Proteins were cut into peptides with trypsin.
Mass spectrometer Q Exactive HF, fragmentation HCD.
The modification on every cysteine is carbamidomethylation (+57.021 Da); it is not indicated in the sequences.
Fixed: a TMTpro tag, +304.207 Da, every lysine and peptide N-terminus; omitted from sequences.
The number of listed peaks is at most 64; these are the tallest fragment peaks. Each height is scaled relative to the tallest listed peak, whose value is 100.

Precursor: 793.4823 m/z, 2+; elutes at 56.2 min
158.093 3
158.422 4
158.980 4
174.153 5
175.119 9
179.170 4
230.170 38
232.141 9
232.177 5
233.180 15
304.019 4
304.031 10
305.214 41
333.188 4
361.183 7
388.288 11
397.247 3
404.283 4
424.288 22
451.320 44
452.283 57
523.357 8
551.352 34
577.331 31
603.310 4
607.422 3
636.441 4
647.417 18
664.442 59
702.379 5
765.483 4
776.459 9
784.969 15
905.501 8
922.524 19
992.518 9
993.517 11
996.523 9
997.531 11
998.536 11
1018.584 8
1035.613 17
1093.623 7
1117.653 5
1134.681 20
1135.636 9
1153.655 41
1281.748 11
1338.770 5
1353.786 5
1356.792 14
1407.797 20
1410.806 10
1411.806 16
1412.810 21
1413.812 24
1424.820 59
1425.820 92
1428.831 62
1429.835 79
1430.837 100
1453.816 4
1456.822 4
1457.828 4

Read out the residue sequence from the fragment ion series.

The 2+ precursor ion, m/z 793.4823, has neutral mass 1584.950 Da.

y-ion ladder, read starting at the C-terminus, from H2O plus a proton (19.018):
y1 451.320: +432.302 = K(+304.21)
y2 607.422: +156.102 = R
y(n) 1035.613: +428.191 = a stretch that the mass alone does not identify
y(n) 1134.681: +99.068 = V
From the final y ion to the whole peptide (MH+): 451.28 = F with the terminal +304.21

b series, read from the N-terminus, beginning at a proton (1.007):
b1 452.283: +451.276 = F with the terminal +304.21
b2 551.352: +99.069 = V
b3 664.442: +113.090 = L/I
b5 922.524: +258.082 = possibly E + E
b7 1135.636: +213.112 = a gap consistent with G + R, or N + V
Step from the final b ion to the whole peptide (MH+ - H2O): 432.31 = K(+304.21)

The complement of y 607.422 lies 57.02 from b 922.524: G

From these steps alone: FVL<gap 258.082>GRK. Any L could be I.

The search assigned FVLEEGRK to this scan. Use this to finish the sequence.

EE weighs 258.085, for the gap of 258.082.
The whole peptide comes to 1584.948 Da, against 1584.950 measured.

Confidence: 0.99
Fragment annotation: y1 (451.320), y2 (607.422), y4++ (397.247), y6 (1035.613), y7 (1134.681), b1 (452.283), b2 (551.352), b3 (664.442), b5 (922.524), b7 (1135.636), y3-NH3 (647.417), y4-NH3 (776.459), y5-NH3 (905.501), y6-NH3 (1018.584), a1 (424.288), a2 (523.357), a3 (636.441), parent-NH3++ (784.969), intact tag (305.214)